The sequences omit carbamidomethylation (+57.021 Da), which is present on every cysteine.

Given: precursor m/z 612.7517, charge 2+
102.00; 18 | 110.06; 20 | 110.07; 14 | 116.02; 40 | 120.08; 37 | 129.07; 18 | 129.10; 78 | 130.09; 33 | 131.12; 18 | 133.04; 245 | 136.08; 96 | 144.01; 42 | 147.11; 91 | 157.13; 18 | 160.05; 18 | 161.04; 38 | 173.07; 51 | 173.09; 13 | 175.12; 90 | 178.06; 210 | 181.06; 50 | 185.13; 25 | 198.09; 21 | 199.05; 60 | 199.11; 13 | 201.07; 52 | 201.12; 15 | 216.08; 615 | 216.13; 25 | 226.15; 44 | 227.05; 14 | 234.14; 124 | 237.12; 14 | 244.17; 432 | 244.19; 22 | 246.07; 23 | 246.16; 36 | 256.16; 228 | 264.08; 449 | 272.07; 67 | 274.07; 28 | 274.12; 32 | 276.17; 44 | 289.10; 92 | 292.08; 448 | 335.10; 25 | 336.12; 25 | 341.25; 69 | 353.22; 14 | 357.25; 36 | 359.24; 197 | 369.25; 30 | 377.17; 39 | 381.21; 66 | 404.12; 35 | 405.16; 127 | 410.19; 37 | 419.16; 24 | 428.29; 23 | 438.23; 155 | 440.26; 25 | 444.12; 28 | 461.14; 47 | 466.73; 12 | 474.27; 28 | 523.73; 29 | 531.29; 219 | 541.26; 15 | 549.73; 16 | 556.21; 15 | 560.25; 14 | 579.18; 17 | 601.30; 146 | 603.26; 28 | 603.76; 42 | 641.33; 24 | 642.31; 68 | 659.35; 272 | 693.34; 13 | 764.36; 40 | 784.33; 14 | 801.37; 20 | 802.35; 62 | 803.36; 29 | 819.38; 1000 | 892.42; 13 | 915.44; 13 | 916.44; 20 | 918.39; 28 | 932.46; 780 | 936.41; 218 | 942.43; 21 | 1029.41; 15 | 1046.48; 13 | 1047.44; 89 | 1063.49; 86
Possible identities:
- CQDGYYGFSK, 99%
Modified residues: only the fixed ones; Elemental formula: C54H73N13O18S; Calculated mass: 1223.4917 Da; Precursor mass error: -2.3 ppm; Intensity explained: 21%; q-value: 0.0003; Observed mass: 1223.489 Da; Order taken from the database: C1-Q2
Labelled peaks:
| m/z | ion |
|---|---|
| 120.08 | imm(F) |
| 129.10 | y1-H2O |
| 130.09 | y1-NH3 |
| 133.04 | a1 |
| 136.08 | imm(Y) |
| 147.11 | y1 |
| 216.13 | y2-H2O |
| 234.14 | y2 |
| 272.07 | b2-NH3 |
| 289.10 | b2 |
| 336.12 | DGY internal |
| 381.21 | y3 |
| 404.12 | b3 |
| 438.23 | y4 |
| 444.12 | b4-NH3 |
| 461.14 | b4 |
| 523.73 | y9-H2O^2+ |
| 601.30 | y5 |
| 764.36 | y6 |
| 803.36 | y7-H2O |
| 918.39 | y8-H2O |
| 936.41 | y8 |
| 1047.44 | y9-NH3 |
Likely interfering peptide: CMICQGDIAR (2+, m/z 612.27): y1 175.12, y2 246.16, b2 292.08, y3 359.24, b3 405.16, y4 474.27, y5 531.29, y6 659.35, y7 819.38, y8 932.46

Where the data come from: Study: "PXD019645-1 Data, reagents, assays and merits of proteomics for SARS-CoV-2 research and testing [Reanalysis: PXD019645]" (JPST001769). Proteins were proteolysed with trypsin. Spectra were acquired on Orbitrap Fusion Lumos.